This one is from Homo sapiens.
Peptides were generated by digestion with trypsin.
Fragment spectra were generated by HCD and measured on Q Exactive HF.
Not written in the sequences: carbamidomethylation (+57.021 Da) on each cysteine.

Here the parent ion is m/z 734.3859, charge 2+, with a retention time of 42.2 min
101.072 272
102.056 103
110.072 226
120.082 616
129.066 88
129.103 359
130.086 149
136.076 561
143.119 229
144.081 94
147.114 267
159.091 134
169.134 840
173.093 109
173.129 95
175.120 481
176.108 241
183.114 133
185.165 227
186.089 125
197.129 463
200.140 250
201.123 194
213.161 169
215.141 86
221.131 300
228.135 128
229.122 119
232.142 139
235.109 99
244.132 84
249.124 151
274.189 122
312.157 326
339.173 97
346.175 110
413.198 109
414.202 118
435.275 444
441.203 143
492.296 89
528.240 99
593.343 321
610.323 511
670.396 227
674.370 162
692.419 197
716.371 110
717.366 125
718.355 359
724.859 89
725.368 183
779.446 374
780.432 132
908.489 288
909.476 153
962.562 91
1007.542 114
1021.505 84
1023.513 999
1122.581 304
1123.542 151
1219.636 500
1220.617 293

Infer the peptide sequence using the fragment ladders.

The 2+ precursor at m/z 734.3859 corresponds to a neutral mass of 1466.757 Da.

Series: y; read from: C-terminus; start: water plus a proton (19.018):
y1 175.120: +156.102 = R
y2 232.142: +57.022 = G
y4 492.296: +260.154 = a gap (could be F + L/I, in either order)
y5 593.343: +101.047 = T
y6 692.419: +99.076 = V
y7 779.446: +87.027 = S
y8 908.489: +129.043 = E
y9 1023.513: +115.024 = D
y10 1122.581: +99.068 = V
y11 1219.636: +97.055 = P
Mass difference, last y ion to MH+: 248.13 = a gap (could be F + T, in either order)

The b ladder begins at 1.007 (a proton) and is read from the N-terminus:
b2 249.124: +248.117 = a gap (could be F + T, in either order)
b3 346.175: +97.051 = P
b? 1123.542: +777.367 = residues left unassigned
Subtract the last b ion from the whole peptide (MH+, less water): 326.21 = residues left unassigned

The complement of y 492.296 lies 147.07 from b 1123.542: F
The complement of y 232.142 lies 113.09 from b 1123.542: L/I

Putting the steps together: <gap 248.117>PVDESVTFLGR. This is not a full sequence. Leu and Ile weigh the same, so both are written L.

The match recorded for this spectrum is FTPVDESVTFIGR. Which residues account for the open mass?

- FT: calculated 248.116, observed 248.117
Total: 1466.741 Da calculated, 1466.757 Da from the precursor.

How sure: 0.99
Assignments: 175.120 -> y1; 232.142 -> y2; 492.296 -> y4; 593.343 -> y5; 692.419 -> y6; 779.446 -> y7; 908.489 -> y8; 1023.513 -> y9; 1122.581 -> y10; 1219.636 -> y11; 610.323 -> y11 2+; 249.124 -> b2; 346.175 -> b3; 1123.542 -> b10; 221.131 -> a2; 312.157 -> int. PVD; 441.203 -> int. PVDE; 102.056 -> Imm-E; 120.082 -> Imm-F